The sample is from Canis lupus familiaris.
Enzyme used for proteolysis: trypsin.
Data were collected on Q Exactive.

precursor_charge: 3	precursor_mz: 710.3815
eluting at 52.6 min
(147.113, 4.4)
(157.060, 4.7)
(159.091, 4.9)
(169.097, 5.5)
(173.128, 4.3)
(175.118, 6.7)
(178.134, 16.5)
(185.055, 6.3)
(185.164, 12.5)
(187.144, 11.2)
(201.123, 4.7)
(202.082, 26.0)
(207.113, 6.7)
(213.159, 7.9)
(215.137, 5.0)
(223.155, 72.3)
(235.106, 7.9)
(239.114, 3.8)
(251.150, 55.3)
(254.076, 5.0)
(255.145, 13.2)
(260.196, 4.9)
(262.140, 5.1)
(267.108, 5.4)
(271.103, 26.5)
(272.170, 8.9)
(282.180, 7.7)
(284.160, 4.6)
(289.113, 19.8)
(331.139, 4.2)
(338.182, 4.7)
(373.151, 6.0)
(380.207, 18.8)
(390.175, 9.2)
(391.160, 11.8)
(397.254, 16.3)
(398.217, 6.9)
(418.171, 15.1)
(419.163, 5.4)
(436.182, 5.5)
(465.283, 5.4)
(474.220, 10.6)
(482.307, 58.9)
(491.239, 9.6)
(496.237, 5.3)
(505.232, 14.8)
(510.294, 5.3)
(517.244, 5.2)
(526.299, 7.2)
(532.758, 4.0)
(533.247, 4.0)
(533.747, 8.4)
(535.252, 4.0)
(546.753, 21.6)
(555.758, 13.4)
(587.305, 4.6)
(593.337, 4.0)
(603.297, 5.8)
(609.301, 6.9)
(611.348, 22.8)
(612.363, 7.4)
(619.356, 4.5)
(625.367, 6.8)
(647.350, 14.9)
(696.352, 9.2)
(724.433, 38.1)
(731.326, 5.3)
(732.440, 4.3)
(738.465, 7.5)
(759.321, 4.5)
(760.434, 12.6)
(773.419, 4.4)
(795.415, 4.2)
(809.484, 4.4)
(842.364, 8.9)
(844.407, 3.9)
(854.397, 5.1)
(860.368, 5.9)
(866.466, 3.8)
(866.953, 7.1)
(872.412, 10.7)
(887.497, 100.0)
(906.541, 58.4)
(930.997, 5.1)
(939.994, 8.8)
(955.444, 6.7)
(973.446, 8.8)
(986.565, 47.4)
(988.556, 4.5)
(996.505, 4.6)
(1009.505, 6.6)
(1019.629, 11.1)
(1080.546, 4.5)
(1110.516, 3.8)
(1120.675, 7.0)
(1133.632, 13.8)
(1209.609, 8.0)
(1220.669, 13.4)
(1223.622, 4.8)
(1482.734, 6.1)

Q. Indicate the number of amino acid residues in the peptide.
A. It has 19 residues.

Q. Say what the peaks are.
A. y1 147.11, y2 260.20, y3 397.25, y4 526.30, y5 625.37, y6 738.47, y7 809.48, y8 906.54, y9 1019.63, y10 1120.68, y15^2 773.42, y16^2 866.47, y17^2 939.99, b2 251.15, b3 398.22, b8 872.41, b9^2 505.23, b10 1110.52, b10^2 555.76, b13^2 696.35, b16^2 866.95, y17-H2O^2 931.00, b3-H2O 380.21, b8-H2O 854.40, b9-H2O^2 496.24, b10-H2O^2 546.75, b11-H2O^2 603.30, a2 223.16, a8 844.41, internal-GSG 202.08, internal-LPA 282.18, internal-GSGS 289.11, internal-WGS 331.14, internal-PALVE 510.29, internal-PALVEH 647.35, Imm-W 159.09

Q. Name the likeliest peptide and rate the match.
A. HIFWGSGSHTLPALVEHLK 99%

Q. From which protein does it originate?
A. Transferrin receptor protein 1 (TFRC, Q9GLD3), residues 709 to 727 (not unique: other genes encoding it, 3).